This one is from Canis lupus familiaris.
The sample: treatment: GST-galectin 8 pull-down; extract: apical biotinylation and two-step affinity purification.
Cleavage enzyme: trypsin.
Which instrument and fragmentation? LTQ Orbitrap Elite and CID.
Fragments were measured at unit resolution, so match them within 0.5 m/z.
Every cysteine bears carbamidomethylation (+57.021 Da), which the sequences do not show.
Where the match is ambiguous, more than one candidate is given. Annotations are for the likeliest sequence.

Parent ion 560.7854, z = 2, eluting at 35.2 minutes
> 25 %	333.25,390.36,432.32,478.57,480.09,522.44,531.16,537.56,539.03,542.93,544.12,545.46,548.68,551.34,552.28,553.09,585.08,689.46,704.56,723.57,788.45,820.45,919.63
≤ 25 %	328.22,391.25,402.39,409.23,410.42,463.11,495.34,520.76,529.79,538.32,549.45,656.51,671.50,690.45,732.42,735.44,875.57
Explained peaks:
333.25 → y3 +SLN
432.32 → y4 +V
723.57 → y6 +YQ
820.45 → y7 +P
919.63 → y8 +V
689.46 → b6
788.45 → b7 +V
875.57 → b8 +S
551.34 → precursor-H2O++
690.45 → b6 M+1
Sequence: NSVPYQVSLN (firm)
PTMs: none; Theoretical neutral mass: 1119.5560 Da; Mass error: +0.2 ppm; Share of listed intensity explained: 34%; Bonds covered: 6 of 9; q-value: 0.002; Measured neutral mass: 1119.556 Da; Specificity: one end was not made by the enzyme